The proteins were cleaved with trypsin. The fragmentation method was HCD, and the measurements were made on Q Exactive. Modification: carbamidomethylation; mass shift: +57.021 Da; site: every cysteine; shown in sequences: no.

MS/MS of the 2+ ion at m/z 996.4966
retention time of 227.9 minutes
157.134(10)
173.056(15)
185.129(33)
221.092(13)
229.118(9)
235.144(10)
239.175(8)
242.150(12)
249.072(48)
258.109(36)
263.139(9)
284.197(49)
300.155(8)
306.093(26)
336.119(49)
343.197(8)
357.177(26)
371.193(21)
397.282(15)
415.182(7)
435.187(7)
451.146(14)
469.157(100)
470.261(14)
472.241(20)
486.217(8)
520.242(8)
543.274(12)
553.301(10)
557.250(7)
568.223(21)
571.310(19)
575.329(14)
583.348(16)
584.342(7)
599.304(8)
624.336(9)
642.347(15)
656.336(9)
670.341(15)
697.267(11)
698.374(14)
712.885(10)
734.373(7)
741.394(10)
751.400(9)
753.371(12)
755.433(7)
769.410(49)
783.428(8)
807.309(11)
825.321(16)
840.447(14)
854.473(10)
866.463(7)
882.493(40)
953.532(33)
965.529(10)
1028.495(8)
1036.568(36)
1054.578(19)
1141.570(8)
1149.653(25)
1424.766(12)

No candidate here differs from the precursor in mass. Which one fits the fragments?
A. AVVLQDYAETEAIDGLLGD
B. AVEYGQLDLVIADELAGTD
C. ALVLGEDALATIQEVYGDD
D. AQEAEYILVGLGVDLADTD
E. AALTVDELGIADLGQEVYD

Best fit: C
Matches (b and y ions) = 0 for A, 2 for B, 16 for C, 0 for D and 2 for E.

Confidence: confident
Ion assignments: y2 (249.072) | y3 (306.093) | y4 (469.157) | y5 (568.223) | y6 (697.267) | y7 (825.321) | b2 (185.129) | b3 (284.197) | b4 (397.282) | b6 (583.348) | b7 (698.374) | b8 (769.410) | b9 (882.493) | b10 (953.532) | b11 (1054.578) | b14 (1424.766) | y4-H2O (451.146) | y7-H2O (807.309) | b8-H2O (751.400) | b11-H2O (1036.568) | b12-H2O (1149.653) | a2 (157.134) | GD internal (173.056) | YG internal (221.092) | EV internal (229.118) | VY-CO internal (235.144) | IQ internal (242.150) | QE internal (258.109) | VY internal (263.139) | LGE internal (300.155) | YGD internal (336.119) | TIQ internal (343.197) | QEV internal (357.177) | IQE internal (371.193) | LGED internal (415.182) | VYGD internal (435.187) | IQEV internal (470.261) | TIQE internal (472.241) | QEVY internal (520.242)